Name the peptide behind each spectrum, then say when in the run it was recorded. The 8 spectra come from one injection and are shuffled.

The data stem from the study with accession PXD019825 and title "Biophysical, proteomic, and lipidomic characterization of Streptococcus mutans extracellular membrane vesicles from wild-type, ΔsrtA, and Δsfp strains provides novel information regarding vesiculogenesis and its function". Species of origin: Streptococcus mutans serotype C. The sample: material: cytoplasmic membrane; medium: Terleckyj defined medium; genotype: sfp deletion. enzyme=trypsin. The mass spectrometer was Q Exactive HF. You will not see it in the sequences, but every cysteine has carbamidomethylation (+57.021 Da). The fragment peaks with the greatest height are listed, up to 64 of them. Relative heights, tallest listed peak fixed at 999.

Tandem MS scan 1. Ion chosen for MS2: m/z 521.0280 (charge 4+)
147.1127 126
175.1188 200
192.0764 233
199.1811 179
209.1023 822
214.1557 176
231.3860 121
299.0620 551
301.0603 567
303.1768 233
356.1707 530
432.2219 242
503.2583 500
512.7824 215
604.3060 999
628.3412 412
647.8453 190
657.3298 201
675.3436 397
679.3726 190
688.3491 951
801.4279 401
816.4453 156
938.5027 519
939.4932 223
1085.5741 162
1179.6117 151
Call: AHFPDRTLIAGNIATAEGAR
Assignment confidence: 99%
Assigned peaks: 175.1188 y1, 303.1768 y3, 432.2219 y4, 503.2583 y5, 604.3060 y6, 675.3436 y7, 679.3726 y14++, 209.1023 b2, 356.1707 b3, 1179.6117 b11, 657.3298 y7-H2O, 816.4453 b16-H2O++
RT (min): 56.3

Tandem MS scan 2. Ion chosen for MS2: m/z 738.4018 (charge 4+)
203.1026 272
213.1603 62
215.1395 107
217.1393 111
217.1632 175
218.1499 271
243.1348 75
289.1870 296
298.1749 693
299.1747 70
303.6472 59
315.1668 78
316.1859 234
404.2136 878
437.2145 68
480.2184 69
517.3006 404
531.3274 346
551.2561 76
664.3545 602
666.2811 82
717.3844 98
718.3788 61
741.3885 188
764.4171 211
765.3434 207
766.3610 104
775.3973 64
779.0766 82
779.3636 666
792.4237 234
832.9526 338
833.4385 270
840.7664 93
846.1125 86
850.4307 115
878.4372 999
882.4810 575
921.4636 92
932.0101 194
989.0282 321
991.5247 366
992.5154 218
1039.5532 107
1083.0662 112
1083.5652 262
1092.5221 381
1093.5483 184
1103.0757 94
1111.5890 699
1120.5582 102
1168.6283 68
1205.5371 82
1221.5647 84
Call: TTLVSNLGSTNVVHQALIRNDADIAATR
Assignment confidence: 90%
Assigned peaks: 531.3274 y5, 717.3844 y7, 764.4171 y14++, 832.9526 y15++, 882.4810 y16++, 932.0101 y17++, 989.0282 y18++, 1039.5532 y19++, 1083.0662 y20++, 1111.5890 y21++, 741.3885 y21+++, 779.0766 y22+++, 846.1125 y24+++, 203.1026 b2, 316.1859 b3, 315.1668 y6-NH3++, 1103.0757 y21-NH3++, 298.1749 b3-H2O, 1083.5652 y20++ isotope
RT (min): 73.8

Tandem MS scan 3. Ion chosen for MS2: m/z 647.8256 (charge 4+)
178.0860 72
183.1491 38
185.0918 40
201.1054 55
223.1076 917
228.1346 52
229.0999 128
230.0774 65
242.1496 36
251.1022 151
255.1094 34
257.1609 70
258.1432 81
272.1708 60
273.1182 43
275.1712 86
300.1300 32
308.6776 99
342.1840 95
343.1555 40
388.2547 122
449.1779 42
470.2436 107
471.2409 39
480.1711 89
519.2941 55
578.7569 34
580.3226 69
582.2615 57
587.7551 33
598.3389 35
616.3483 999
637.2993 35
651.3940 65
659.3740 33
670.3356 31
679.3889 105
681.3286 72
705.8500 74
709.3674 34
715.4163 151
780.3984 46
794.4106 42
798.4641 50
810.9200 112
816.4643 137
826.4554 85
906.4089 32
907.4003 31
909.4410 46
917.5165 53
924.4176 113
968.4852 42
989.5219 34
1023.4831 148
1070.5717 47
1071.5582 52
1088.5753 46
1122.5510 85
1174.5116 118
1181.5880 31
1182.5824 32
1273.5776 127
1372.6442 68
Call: SYNDIAGHSTQVVQGNTTVPMLQK
Assignment confidence: 99%
Assigned peaks: 275.1712 y2, 388.2547 y3, 519.2941 y4, 616.3483 y5, 308.6776 y5++, 715.4163 y6, 816.4643 y7, 917.5165 y8, 1088.5753 y10, 251.1022 b2, 480.1711 b4, 1174.5116 b11, 587.7551 b11++, 1273.5776 b12, 637.2993 b12++, 1372.6442 b13, 257.1609 y2-H2O, 258.1432 y2-NH3, 1070.5717 y10-H2O, 1071.5582 y10-NH3, 578.7569 b11-H2O++, 223.1076 a2, 201.1054 internal PM-CO, 228.1346 internal QV, 229.0999 internal PM, 230.0774 internal ND, 242.1496 internal LQ, 255.1094 internal GNT-H2O, 273.1182 internal GNT, 300.1300 internal QGN, 342.1840 internal PML, 470.2436 internal PMLQ
RT (min): 64.8

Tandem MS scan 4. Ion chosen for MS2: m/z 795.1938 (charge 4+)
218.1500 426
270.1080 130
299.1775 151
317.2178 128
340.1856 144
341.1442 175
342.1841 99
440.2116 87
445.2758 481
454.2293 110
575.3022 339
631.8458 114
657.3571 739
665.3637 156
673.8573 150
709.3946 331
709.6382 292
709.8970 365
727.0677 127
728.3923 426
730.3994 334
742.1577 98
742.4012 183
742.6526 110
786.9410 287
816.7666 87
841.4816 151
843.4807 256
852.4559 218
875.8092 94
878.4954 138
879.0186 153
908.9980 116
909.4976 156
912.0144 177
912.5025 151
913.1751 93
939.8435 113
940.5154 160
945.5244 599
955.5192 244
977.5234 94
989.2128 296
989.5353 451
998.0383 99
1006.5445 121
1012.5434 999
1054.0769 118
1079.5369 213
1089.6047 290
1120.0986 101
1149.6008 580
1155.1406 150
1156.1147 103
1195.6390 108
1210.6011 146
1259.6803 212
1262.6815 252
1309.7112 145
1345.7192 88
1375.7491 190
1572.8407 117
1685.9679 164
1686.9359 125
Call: VIMPLENPKREDGPLIILHGNLAPDGAVAK
Assignment confidence: 99%
Assigned peaks: 218.1500 y2, 317.2178 y3, 445.2758 y5, 657.3571 y7, 728.3923 y8, 841.4816 y9, 955.5192 y10, 1012.5434 y11, 1149.6008 y12, 575.3022 y12++, 1262.6815 y13, 631.8458 y13++, 1375.7491 y14, 913.1751 y26+++, 945.5244 y27+++, 709.3946 y27++++, 989.2128 y28+++, 742.1577 y28++++, 1309.7112 b24++, 665.3637 b6-H2O, 270.1080 internal DGP, 340.1856 internal PLE, 341.1442 internal ENP, 342.1841 internal IMP, 440.2116 internal PDGAV, 454.2293 internal PLEN
RT (min): 79.5

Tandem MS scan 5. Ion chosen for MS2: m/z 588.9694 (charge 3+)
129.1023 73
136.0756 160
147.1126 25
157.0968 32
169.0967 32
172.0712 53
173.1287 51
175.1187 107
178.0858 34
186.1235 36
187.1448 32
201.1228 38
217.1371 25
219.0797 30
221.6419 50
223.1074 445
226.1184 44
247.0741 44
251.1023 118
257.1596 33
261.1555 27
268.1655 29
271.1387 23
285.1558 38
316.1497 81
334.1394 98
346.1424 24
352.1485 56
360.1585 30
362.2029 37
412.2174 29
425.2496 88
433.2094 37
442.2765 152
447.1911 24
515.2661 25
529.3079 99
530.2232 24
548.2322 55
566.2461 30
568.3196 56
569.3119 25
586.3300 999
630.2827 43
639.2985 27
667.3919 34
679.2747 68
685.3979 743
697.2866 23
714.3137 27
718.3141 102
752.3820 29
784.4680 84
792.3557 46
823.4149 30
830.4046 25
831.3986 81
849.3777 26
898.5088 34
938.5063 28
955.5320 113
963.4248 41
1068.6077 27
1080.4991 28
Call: SYTVDMLGNVVGSPAVR
Assignment confidence: 99%
Assigned peaks: 175.1187 y1, 442.2765 y4, 221.6419 y4++, 529.3079 y5, 586.3300 y6, 685.3979 y7, 784.4680 y8, 898.5088 y9, 955.5320 y10, 1068.6077 y11, 251.1023 b2, 352.1485 b3, 566.2461 b5, 697.2866 b6, 1080.4991 b10, 257.1596 y2-NH3, 425.2496 y4-NH3, 568.3196 y6-H2O, 285.1558 y6-NH3++, 667.3919 y7-H2O, 938.5063 y10-NH3, 334.1394 b3-H2O, 433.2094 b4-H2O, 548.2322 b5-H2O, 679.2747 b6-H2O, 792.3557 b7-H2O, 849.3777 b8-H2O, 963.4248 b9-H2O, 223.1074 a2, 129.1023 internal VG-CO, 157.0968 internal VG, 169.0967 internal PA, 172.0712 internal GN, 173.1287 internal TV-CO, 201.1228 internal TV, 219.0797 internal DM-CO, 247.0741 internal DM, 268.1655 internal PAV, 271.1387 internal GNV, 316.1497 internal TVD, 346.1424 internal VDM, 360.1585 internal DML, 447.1911 internal TVDM, 136.0756 immonium Y
Further peaks fit a co-eluting peptide: YRPDADILALTFDEK/3 at m/z 589.64, with 147.1126 y1, 639.2985 y5, 718.3141 b6, 752.3820 y6, 823.4149 y7, 831.3986 b7
RT (min): 86.2

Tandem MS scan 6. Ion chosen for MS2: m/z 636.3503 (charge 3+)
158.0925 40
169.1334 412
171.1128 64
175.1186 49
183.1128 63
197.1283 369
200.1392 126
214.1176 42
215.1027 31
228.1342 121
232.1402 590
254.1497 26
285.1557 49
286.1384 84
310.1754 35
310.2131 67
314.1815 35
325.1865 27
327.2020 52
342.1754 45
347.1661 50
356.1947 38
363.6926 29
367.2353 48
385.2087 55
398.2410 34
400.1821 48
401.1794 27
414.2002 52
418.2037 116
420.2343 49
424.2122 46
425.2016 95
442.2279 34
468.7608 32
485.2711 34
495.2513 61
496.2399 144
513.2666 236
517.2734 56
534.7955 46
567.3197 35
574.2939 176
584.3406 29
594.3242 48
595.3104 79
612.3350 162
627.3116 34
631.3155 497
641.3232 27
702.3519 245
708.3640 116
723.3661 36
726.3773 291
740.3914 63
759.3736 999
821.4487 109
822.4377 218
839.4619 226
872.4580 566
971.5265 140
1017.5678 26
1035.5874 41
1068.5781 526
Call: QVVDAVNIPVIGAGGVADGR
Assignment confidence: 99%
Assigned peaks: 175.1186 y1, 232.1402 y2, 347.1661 y3, 418.2037 y4, 517.2734 y5, 574.2939 y6, 631.3155 y7, 702.3519 y8, 759.3736 y9, 872.4580 y10, 971.5265 y11, 1068.5781 y12, 534.7955 y12++, 228.1342 b2, 327.2020 b3, 442.2279 b4, 513.2666 b5, 612.3350 b6, 726.3773 b7, 839.4619 b8, 1035.5874 b10, 158.0925 y1-NH3, 401.1794 y4-NH3, 310.1754 b3-NH3, 425.2016 b4-NH3, 495.2513 b5-H2O, 496.2399 b5-NH3, 594.3242 b6-H2O, 595.3104 b6-NH3, 708.3640 b7-H2O, 821.4487 b8-H2O, 822.4377 b8-NH3, 1017.5678 b10-H2O, 200.1392 a2, 485.2711 a5, 584.3406 a6, 169.1334 internal PV-CO, 171.1128 internal AV, 197.1283 internal PV, 214.1176 internal VN, 215.1027 internal VD, 285.1557 internal AVN, 286.1384 internal VDA, 310.2131 internal IPV, 325.1865 internal NIP, 367.2353 internal PVIG, 385.2087 internal VVDA, 398.2410 internal AVNI, 400.1821 internal DAVN
RT (min): 87.7

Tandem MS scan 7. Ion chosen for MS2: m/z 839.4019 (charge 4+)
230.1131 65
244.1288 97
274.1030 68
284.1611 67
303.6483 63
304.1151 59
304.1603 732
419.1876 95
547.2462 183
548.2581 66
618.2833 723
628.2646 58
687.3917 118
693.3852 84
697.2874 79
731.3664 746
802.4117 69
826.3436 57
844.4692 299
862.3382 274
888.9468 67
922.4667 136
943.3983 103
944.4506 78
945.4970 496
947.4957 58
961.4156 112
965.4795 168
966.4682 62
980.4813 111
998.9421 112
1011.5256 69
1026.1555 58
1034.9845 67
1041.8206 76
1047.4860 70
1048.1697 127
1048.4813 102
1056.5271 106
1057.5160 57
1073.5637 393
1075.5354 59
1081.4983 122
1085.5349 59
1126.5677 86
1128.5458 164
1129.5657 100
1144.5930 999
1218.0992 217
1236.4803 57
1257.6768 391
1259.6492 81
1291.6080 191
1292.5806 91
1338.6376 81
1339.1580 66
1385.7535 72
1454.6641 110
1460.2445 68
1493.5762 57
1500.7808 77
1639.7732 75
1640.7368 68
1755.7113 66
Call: LTSDAQTGHQM[Oxidation]TYQEFDKIAQTLIAQDER
Assignment confidence: 99%
Assigned peaks: 304.1603 y2, 419.1876 y3, 547.2462 y4, 618.2833 y5, 731.3664 y6, 945.4970 y8, 1073.5637 y9, 1144.5930 y10, 1257.6768 y11, 693.3852 y12++, 1047.4860 y27+++, 1056.5271 y9-NH3, 284.1611 b3-H2O, 230.1131 internal QT, 244.1288 internal DK, 274.1030 internal SDA, 304.1151 internal TSD
RT (min): 92.4

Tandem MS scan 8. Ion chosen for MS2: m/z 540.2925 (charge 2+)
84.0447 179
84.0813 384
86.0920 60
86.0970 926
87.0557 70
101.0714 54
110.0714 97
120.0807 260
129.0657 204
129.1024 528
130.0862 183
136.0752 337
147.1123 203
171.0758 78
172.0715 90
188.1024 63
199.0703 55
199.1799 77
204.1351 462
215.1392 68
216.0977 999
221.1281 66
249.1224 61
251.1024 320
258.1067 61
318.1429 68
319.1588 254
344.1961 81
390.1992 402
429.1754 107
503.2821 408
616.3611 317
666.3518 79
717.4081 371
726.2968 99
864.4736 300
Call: TNFTLIADGK
Assignment confidence: 99%
Assigned peaks: 147.1123 y1, 204.1351 y2, 319.1588 y3, 390.1992 y4, 503.2821 y5, 616.3611 y6, 717.4081 y7, 864.4736 y8, 216.0977 b2, 129.1024 y1-H2O, 130.0862 y1-NH3, 199.0703 b2-NH3, 188.1024 a2, 215.1392 internal TL, 221.1281 internal FT-CO, 249.1224 internal FT, 84.0813 immonium K-NH3, 86.0970 immonium L/I, 87.0557 immonium N, 120.0807 immonium F
RT (min): 52.1